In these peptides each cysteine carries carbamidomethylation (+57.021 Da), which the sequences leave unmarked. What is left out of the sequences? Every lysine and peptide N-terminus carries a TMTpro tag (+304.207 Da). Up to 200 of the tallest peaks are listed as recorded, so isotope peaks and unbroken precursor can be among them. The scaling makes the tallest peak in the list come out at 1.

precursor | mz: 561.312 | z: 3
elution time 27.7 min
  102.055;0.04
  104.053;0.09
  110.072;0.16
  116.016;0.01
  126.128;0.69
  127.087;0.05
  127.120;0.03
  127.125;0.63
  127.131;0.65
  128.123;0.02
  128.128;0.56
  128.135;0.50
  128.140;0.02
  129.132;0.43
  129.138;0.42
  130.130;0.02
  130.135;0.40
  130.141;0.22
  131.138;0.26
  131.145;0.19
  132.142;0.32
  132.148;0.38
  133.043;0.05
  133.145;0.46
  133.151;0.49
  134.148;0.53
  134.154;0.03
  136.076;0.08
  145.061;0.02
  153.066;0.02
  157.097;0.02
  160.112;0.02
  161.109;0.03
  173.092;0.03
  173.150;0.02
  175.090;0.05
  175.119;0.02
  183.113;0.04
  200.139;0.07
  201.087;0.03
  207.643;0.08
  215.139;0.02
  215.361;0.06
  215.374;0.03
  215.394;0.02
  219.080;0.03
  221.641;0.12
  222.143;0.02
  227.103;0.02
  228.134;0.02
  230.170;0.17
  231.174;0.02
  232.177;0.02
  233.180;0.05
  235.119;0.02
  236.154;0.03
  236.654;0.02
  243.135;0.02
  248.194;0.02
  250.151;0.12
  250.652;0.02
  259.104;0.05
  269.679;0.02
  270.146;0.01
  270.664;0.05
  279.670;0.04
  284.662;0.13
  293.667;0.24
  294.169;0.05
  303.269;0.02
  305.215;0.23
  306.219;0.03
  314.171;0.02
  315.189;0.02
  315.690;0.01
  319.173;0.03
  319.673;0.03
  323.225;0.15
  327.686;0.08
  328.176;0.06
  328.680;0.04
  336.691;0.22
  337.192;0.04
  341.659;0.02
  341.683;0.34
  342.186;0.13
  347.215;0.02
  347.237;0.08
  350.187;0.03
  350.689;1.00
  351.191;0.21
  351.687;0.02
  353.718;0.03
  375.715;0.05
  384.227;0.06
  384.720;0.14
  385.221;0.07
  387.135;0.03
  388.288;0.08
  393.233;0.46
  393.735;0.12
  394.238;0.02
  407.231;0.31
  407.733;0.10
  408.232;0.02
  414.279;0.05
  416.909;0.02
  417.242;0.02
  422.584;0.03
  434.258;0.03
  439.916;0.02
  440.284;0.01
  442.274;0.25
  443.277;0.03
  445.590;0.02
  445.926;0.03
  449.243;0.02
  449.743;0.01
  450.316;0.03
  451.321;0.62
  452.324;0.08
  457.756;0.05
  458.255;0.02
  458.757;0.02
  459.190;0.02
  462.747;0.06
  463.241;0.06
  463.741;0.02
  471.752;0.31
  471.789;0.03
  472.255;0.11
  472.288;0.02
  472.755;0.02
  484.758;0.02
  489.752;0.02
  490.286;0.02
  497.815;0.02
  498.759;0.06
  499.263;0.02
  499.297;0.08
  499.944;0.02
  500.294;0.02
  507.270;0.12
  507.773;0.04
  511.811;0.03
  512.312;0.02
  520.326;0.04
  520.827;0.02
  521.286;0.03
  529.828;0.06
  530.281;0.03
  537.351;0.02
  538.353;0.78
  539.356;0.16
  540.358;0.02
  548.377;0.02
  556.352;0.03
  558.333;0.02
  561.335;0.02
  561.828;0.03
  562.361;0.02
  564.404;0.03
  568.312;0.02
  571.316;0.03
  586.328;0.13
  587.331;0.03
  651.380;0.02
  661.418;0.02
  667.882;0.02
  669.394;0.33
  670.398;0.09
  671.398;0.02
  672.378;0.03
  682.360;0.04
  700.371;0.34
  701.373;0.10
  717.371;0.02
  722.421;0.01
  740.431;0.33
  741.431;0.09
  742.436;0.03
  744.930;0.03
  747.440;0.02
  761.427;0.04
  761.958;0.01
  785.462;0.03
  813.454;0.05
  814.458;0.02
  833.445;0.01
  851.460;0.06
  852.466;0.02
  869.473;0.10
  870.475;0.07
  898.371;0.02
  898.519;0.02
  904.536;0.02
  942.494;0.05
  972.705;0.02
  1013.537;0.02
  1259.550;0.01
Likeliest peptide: HGSNIEAMSK
Match probability: 99%
Alternative assignments: -
Elemental formula: C59[13C]14H122N16[15N]4O22S
Calculated mass: 1680.9114 Da
Cleavages seen: 9 of 9
Protein's organism: Homo sapiens
Precursor neutral mass: 1680.914 Da
Fragment assignments: b4^2 350.689; y2 538.353; reporter 126.128; reporter 127.131; reporter 127.125; y1 451.321; reporter 128.128; reporter 134.148; reporter 128.135; reporter 133.151; reporter 133.145; reporter 129.132; reporter 129.138; reporter 130.135; reporter 132.148; b4-H2O^2 341.683; b4 700.371; y4 740.431; y3 669.394; reporter 132.142; b5^2 407.231; b6^2 471.752; reporter 131.138; b1 442.274; b3^2 293.667; cleaved tag 305.215; reporter 130.141; b4^2 13C 351.191; reporter 131.145; imm(H) 110.072; y2 13C 539.356; b3 586.328; b4-H2O^2 13C 342.186; b3-H2O^2 284.662; b2^2 250.151; b1^2 221.641; b7^2 507.270; b6^2 13C 472.255; b5^2 13C 407.733; b4 13C 701.373; y5 869.473; imm(M) 104.053; y4 13C 741.431; y3 13C 670.398; b2 499.297; y1 13C 452.324; int(NI-CO) 200.139; y5 13C 870.475; b6-NH3^2 463.241; b6-H2O^2 462.747; y5-H2O 851.460; b7-NH3^2 498.759; a1 414.279; b5 813.454; b3^2 13C 294.169; b6 942.494; int(GSN) 259.104; b7^2 13C 507.773; b4-H2O 682.360; imm(E) 102.055; int(EA-CO) 173.092; b3 13C 587.331; a5 785.462; y4 13C2 742.436; reporter 127.120; int(EA) 201.087; int(MS) 219.080; b1 13C 443.277; cleaved tag 13C 306.219; reporter 134.154; a4 672.378; b5 13C 814.458; int(IE-CO) 215.139; int(NI) 228.134; b6-NH3^2 13C 463.741; reporter 130.130; int(IEA) 314.171; y2 13C2 540.358; int(IE) 243.135; b3-H2O 568.312; b7-NH3^2 13C 499.263; a3 558.333; b7 1013.537; y3 13C2 671.398; y2^2 269.679; b2^2 13C 250.652; b6^2 13C2 472.755; b5^2 13C2 408.232; b1^2 13C 222.143; y3-H2O 651.380; int(GS) 145.061; y5-H2O 13C 852.466; reporter 128.123; reporter 128.140; y4-H2O 722.421

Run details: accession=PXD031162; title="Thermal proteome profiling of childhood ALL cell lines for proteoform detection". The sample derives from Homo sapiens. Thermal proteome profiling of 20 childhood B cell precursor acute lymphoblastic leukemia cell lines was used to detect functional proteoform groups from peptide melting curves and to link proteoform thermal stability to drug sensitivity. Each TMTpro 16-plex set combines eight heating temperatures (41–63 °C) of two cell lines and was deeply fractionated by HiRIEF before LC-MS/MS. Sample conditions: material: cells; health: childhood B cell precursor acute lymphoblastic leukemia; extract: soluble protein after heat treatment; fraction: 55. The digest was prepared with trypsin. Recorded with HCD fragmentation (instrument: Q Exactive HF).